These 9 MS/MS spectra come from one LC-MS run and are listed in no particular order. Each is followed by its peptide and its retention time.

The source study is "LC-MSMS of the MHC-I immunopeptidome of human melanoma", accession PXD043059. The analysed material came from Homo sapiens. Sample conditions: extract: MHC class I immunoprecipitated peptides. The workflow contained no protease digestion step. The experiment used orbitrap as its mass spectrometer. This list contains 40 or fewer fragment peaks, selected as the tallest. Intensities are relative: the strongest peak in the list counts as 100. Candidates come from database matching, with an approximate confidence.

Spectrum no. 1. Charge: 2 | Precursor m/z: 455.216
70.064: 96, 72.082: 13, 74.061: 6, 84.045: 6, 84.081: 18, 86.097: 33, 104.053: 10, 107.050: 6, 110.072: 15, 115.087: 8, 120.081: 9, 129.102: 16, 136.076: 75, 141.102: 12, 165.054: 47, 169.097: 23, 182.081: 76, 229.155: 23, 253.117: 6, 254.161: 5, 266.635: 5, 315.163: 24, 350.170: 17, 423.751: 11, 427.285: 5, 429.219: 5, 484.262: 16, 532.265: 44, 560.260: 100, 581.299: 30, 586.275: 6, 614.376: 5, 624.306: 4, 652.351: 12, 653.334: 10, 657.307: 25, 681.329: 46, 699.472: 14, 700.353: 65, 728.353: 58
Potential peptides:
#1 GARGSMPAY (very high)
Fragment matches:
70.064: 96 <imm P>, 72.082: 13 <none>, 74.061: 6 <none>, 84.045: 6 <none>, 84.081: 18 <none>, 86.097: 33 <none>, 104.053: 10 <imm M>, 107.050: 6 <none>, 110.072: 15 <none>, 115.087: 8 <none>, 120.081: 9 <none>, 129.102: 16 <none>, 136.076: 75 <imm Y>, 141.102: 12 <internal PA-CO>, 165.054: 47 <none>, 169.097: 23 <internal PA>, 182.081: 76 <y1>, 229.155: 23 <none>, 253.117: 6 <y2>, 254.161: 5 <none>, 266.635: 5 <none>, 315.163: 24 <none>, 350.170: 17 <y3>, 423.751: 11 <none>, 427.285: 5 <none>, 429.219: 5 <b5>, 484.262: 16 <none>, 532.265: 44 <a6>, 560.260: 100 <b6>, 581.299: 30 <none>, 586.275: 6 <none>, 614.376: 5 <none>, 624.306: 4 <none>, 652.351: 12 <none>, 653.334: 10 <none>, 657.307: 25 <b7>, 681.329: 46 <none>, 699.472: 14 <none>, 700.353: 65 <a8>, 728.353: 58 <b8>
Elution time: 40.9 minutes

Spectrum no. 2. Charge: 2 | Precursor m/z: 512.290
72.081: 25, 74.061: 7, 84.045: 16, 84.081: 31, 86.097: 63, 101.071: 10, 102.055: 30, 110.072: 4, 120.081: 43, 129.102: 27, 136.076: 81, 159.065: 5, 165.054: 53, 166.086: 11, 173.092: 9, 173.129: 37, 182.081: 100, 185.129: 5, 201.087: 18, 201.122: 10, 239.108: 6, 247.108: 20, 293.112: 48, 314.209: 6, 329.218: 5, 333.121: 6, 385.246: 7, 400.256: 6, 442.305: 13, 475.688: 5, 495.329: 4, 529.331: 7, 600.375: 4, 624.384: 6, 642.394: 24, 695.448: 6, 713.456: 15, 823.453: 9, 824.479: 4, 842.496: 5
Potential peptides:
#1 TVKSILAEY (very high)
Fragment matches:
72.081: 25 <imm V>, 74.061: 7 <a1>, 84.045: 16 <imm E-H2O>, 84.081: 31 <imm K-NH3>, 86.097: 63 <imm L/I>, 101.071: 10 <none>, 102.055: 30 <imm E>, 110.072: 4 <none>, 120.081: 43 <none>, 129.102: 27 <none>, 136.076: 81 <imm Y>, 159.065: 5 <none>, 165.054: 53 <none>, 166.086: 11 <none>, 173.092: 9 <internal AE-CO>, 173.129: 37 <a2>, 182.081: 100 <y1>, 185.129: 5 <internal LA>, 201.087: 18 <internal AE>, 201.122: 10 <b2>, 239.108: 6 <none>, 247.108: 20 <none>, 293.112: 48 <y2-H2O>, 314.209: 6 <internal SIL>, 329.218: 5 <b3>, 333.121: 6 <none>, 385.246: 7 <internal SILA>, 400.256: 6 <none>, 442.305: 13 <internal KSIL>, 475.688: 5 <none>, 495.329: 4 <none>, 529.331: 7 <b5>, 600.375: 4 <none>, 624.384: 6 <none>, 642.394: 24 <none>, 695.448: 6 <b7-H2O>, 713.456: 15 <b7>, 823.453: 9 <y7>, 824.479: 4 <b8-H2O>, 842.496: 5 <b8>
Elution time: 70.7 minutes

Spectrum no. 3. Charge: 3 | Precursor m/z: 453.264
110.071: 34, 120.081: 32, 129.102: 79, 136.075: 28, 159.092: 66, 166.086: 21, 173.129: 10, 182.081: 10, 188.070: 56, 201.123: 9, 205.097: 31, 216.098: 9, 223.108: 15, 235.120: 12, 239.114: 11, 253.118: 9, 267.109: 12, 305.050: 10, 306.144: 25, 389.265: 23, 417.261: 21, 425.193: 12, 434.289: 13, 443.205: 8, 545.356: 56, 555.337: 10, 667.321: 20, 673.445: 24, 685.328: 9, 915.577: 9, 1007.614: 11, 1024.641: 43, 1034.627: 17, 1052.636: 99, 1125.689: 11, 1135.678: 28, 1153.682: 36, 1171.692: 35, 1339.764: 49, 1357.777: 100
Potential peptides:
#1 RFIKKLEHTW (very high)
Fragment matches:
110.071: 34 <imm H>, 120.081: 32 <imm F>, 129.102: 79 <none>, 136.075: 28 <none>, 159.092: 66 <imm W>, 166.086: 21 <none>, 173.129: 10 <none>, 182.081: 10 <none>, 188.070: 56 <none>, 201.123: 9 <none>, 205.097: 31 <y1>, 216.098: 9 <none>, 223.108: 15 <none>, 235.120: 12 <none>, 239.114: 11 <internal HT>, 253.118: 9 <none>, 267.109: 12 <internal EH>, 305.050: 10 <none>, 306.144: 25 <y2>, 389.265: 23 <a3>, 417.261: 21 <b3>, 425.193: 12 <y3-H2O>, 434.289: 13 <none>, 443.205: 8 <y3>, 545.356: 56 <b4>, 555.337: 10 <none>, 667.321: 20 <y5-H2O>, 673.445: 24 <b5>, 685.328: 9 <y5>, 915.577: 9 <b7>, 1007.614: 11 <none>, 1024.641: 43 <a8>, 1034.627: 17 <b8-H2O>, 1052.636: 99 <b8>, 1125.689: 11 <a9>, 1135.678: 28 <b9-H2O>, 1153.682: 36 <b9>, 1171.692: 35 <none>, 1339.764: 49 <none>, 1357.777: 100 <prec>
Elution time: 44.2 minutes

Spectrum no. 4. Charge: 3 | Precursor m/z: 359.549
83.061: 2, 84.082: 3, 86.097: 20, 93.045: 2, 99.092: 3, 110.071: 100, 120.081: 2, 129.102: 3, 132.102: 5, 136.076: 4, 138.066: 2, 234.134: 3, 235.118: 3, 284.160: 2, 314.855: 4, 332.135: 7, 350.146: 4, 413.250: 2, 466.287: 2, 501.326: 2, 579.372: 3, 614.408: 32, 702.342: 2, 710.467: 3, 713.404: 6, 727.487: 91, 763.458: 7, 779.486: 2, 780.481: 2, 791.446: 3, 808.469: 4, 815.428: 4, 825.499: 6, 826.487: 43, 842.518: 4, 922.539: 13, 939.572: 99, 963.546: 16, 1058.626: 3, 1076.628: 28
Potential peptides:
#1 HPDGRRLLL (very high)
Fragment matches:
83.061: 2 <none>, 84.082: 3 <none>, 86.097: 20 <imm L/I>, 93.045: 2 <none>, 99.092: 3 <none>, 110.071: 100 <imm H>, 120.081: 2 <none>, 129.102: 3 <none>, 132.102: 5 <y1>, 136.076: 4 <none>, 138.066: 2 <none>, 234.134: 3 <none>, 235.118: 3 <b2>, 284.160: 2 <none>, 314.855: 4 <none>, 332.135: 7 <b3-H2O>, 350.146: 4 <b3>, 413.250: 2 <y7-NH3++>, 466.287: 2 <none>, 501.326: 2 <none>, 579.372: 3 <none>, 614.408: 32 <none>, 702.342: 2 <b6-NH3>, 710.467: 3 <y6-NH3>, 713.404: 6 <none>, 727.487: 91 <y6>, 763.458: 7 <none>, 779.486: 2 <none>, 780.481: 2 <none>, 791.446: 3 <none>, 808.469: 4 <none>, 815.428: 4 <b7-NH3>, 825.499: 6 <y7-NH3>, 826.487: 43 <none>, 842.518: 4 <y7>, 922.539: 13 <y8-NH3>, 939.572: 99 <y8>, 963.546: 16 <none>, 1058.626: 3 <none>, 1076.628: 28 <prec>
Elution time: 48.7 minutes

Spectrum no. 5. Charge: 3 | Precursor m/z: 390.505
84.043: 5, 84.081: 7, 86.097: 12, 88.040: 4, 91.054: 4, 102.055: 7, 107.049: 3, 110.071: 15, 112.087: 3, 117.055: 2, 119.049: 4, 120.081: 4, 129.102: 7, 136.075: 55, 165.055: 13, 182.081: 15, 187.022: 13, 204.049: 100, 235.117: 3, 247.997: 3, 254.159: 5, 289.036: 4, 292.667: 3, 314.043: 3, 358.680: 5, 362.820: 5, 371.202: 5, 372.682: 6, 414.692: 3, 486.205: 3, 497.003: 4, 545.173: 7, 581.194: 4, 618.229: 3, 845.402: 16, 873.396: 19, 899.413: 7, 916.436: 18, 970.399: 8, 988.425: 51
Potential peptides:
#1 RVDGRGCEDY (very high)
Fragment matches:
84.043: 5 <imm E-H2O>, 84.081: 7 <none>, 86.097: 12 <none>, 88.040: 4 <imm D>, 91.054: 4 <none>, 102.055: 7 <imm E>, 107.049: 3 <none>, 110.071: 15 <none>, 112.087: 3 <imm R-NH3>, 117.055: 2 <none>, 119.049: 4 <none>, 120.081: 4 <b2-NH3++>, 129.102: 7 <none>, 136.075: 55 <imm Y>, 165.055: 13 <none>, 182.081: 15 <y1>, 187.022: 13 <none>, 204.049: 100 <none>, 235.117: 3 <none>, 247.997: 3 <none>, 254.159: 5 <none>, 289.036: 4 <none>, 292.667: 3 <b5++>, 314.043: 3 <none>, 358.680: 5 <none>, 362.820: 5 <none>, 371.202: 5 <b3>, 372.682: 6 <b7++>, 414.692: 3 <none>, 486.205: 3 <b9-NH3++>, 497.003: 4 <none>, 545.173: 7 <none>, 581.194: 4 <none>, 618.229: 3 <none>, 845.402: 16 <a8>, 873.396: 19 <b8>, 899.413: 7 <none>, 916.436: 18 <none>, 970.399: 8 <none>, 988.425: 51 <b9>
Elution time: 28.5 minutes

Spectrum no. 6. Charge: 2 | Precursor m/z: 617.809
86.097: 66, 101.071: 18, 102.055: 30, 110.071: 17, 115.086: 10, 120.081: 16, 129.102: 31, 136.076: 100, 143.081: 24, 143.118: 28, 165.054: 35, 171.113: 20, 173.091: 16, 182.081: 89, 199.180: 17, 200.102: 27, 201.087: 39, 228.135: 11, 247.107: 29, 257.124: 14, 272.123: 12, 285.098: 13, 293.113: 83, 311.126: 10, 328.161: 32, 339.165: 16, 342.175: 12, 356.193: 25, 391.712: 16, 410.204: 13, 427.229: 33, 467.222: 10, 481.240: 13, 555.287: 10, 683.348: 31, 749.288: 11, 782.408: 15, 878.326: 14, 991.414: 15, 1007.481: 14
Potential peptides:
#1 AQQVQQVAAEY (very high)
Fragment matches:
86.097: 66 <none>, 101.071: 18 <imm Q>, 102.055: 30 <imm E>, 110.071: 17 <none>, 115.086: 10 <internal AA-CO>, 120.081: 16 <none>, 129.102: 31 <none>, 136.076: 100 <imm Y>, 143.081: 24 <internal AA>, 143.118: 28 <internal VA-CO>, 165.054: 35 <none>, 171.113: 20 <internal VA>, 173.091: 16 <internal AE-CO>, 182.081: 89 <y1>, 199.180: 17 <none>, 200.102: 27 <b2>, 201.087: 39 <internal AE>, 228.135: 11 <internal QV>, 247.107: 29 <none>, 257.124: 14 <internal QQ>, 272.123: 12 <internal AAE>, 285.098: 13 <none>, 293.113: 83 <y2-H2O>, 311.126: 10 <y2>, 328.161: 32 <b3>, 339.165: 16 <none>, 342.175: 12 <none>, 356.193: 25 <internal QQV>, 391.712: 16 <none>, 410.204: 13 <b4-NH3>, 427.229: 33 <b4>, 467.222: 10 <none>, 481.240: 13 <none>, 555.287: 10 <b5>, 683.348: 31 <b6>, 749.288: 11 <none>, 782.408: 15 <b7>, 878.326: 14 <none>, 991.414: 15 <none>, 1007.481: 14 <none>
Elution time: 56.1 minutes

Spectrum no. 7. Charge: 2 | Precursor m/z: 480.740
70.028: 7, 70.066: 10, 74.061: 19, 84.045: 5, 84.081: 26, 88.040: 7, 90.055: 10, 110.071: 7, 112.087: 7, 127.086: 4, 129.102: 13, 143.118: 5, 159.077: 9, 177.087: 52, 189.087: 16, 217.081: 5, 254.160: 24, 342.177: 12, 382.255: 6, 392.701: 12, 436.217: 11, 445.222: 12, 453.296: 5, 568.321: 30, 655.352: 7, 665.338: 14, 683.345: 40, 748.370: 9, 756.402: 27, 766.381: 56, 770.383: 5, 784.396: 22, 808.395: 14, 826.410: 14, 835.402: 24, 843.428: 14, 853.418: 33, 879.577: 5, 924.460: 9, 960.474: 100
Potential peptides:
#1 RPKADDTSA (very high)
Fragment matches:
70.028: 7 <none>, 70.066: 10 <imm P>, 74.061: 19 <imm T>, 84.045: 5 <none>, 84.081: 26 <imm K-NH3>, 88.040: 7 <imm D>, 90.055: 10 <y1>, 110.071: 7 <none>, 112.087: 7 <imm R-NH3>, 127.086: 4 <none>, 129.102: 13 <none>, 143.118: 5 <none>, 159.077: 9 <y2-H2O>, 177.087: 52 <y2>, 189.087: 16 <internal TS>, 217.081: 5 <internal DT>, 254.160: 24 <b2>, 342.177: 12 <b6++>, 382.255: 6 <b3>, 392.701: 12 <b7++>, 436.217: 11 <b8++>, 445.222: 12 <none>, 453.296: 5 <b4>, 568.321: 30 <b5>, 655.352: 7 <a6>, 665.338: 14 <b6-H2O>, 683.345: 40 <b6>, 748.370: 9 <none>, 756.402: 27 <a7>, 766.381: 56 <b7-H2O>, 770.383: 5 <none>, 784.396: 22 <b7>, 808.395: 14 <none>, 826.410: 14 <none>, 835.402: 24 <none>, 843.428: 14 <none>, 853.418: 33 <b8-H2O>, 879.577: 5 <none>, 924.460: 9 <none>, 960.474: 100 <prec>
Elution time: 10.8 minutes

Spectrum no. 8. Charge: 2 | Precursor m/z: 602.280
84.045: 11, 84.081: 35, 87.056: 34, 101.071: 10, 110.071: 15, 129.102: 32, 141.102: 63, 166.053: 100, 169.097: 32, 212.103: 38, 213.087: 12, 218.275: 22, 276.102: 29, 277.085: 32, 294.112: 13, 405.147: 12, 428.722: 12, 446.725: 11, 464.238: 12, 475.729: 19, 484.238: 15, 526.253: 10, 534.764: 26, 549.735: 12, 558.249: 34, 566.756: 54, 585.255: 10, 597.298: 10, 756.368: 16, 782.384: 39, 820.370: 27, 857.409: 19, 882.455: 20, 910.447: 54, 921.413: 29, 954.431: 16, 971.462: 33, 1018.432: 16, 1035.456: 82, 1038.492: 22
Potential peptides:
#1 APNTGRANQQM(+15.99) (very high)
Fragment matches:
84.045: 11 <imm Q-NH3>, 84.081: 35 <none>, 87.056: 34 <imm N>, 101.071: 10 <imm Q>, 110.071: 15 <none>, 129.102: 32 <none>, 141.102: 63 <a2>, 166.053: 100 <y1>, 169.097: 32 <b2>, 212.103: 38 <internal PN>, 213.087: 12 <none>, 218.275: 22 <none>, 276.102: 29 <y2-H2O>, 277.085: 32 <y2-NH3>, 294.112: 13 <y2>, 405.147: 12 <y3-NH3>, 428.722: 12 <none>, 446.725: 11 <b9-H2O++>, 464.238: 12 <none>, 475.729: 19 <none>, 484.238: 15 <none>, 526.253: 10 <none>, 534.764: 26 <y10-CH4SO++>, 549.735: 12 <none>, 558.249: 34 <y10-NH3++>, 566.756: 54 <y10++>, 585.255: 10 <none>, 597.298: 10 <b6>, 756.368: 16 <y7-CH4SO>, 782.384: 39 <b8>, 820.370: 27 <y7>, 857.409: 19 <none>, 882.455: 20 <a9>, 910.447: 54 <b9>, 921.413: 29 <y8>, 954.431: 16 <none>, 971.462: 33 <y9-CH4SO>, 1018.432: 16 <y9-NH3>, 1035.456: 82 <y9>, 1038.492: 22 <b10>
Elution time: 16.4 minutes

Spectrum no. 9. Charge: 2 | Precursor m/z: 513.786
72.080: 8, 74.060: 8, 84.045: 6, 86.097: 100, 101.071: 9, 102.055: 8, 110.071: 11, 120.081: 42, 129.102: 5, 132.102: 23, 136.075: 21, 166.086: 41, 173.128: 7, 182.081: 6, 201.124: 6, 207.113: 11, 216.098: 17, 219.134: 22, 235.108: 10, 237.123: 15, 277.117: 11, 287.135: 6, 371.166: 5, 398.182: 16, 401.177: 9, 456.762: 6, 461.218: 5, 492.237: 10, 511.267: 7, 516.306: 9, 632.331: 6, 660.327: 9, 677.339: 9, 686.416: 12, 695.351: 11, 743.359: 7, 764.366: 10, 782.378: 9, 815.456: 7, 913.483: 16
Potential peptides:
#1 IPYHPSLSL (very high)
Fragment matches:
72.080: 8 <none>, 74.060: 8 <none>, 84.045: 6 <none>, 86.097: 100 <imm L/I>, 101.071: 9 <none>, 102.055: 8 <none>, 110.071: 11 <imm H>, 120.081: 42 <none>, 129.102: 5 <none>, 132.102: 23 <y1>, 136.075: 21 <imm Y>, 166.086: 41 <none>, 173.128: 7 <none>, 182.081: 6 <none>, 201.124: 6 <y2-H2O>, 207.113: 11 <none>, 216.098: 17 <none>, 219.134: 22 <y2>, 235.108: 10 <none>, 237.123: 15 <none>, 277.117: 11 <none>, 287.135: 6 <none>, 371.166: 5 <none>, 398.182: 16 <internal PYH>, 401.177: 9 <none>, 456.762: 6 <none>, 461.218: 5 <none>, 492.237: 10 <none>, 511.267: 7 <b4>, 516.306: 9 <y5>, 632.331: 6 <none>, 660.327: 9 <none>, 677.339: 9 <b6-H2O>, 686.416: 12 <none>, 695.351: 11 <b6>, 743.359: 7 <none>, 764.366: 10 <none>, 782.378: 9 <none>, 815.456: 7 <none>, 913.483: 16 <y8>
Elution time: 77.5 minutes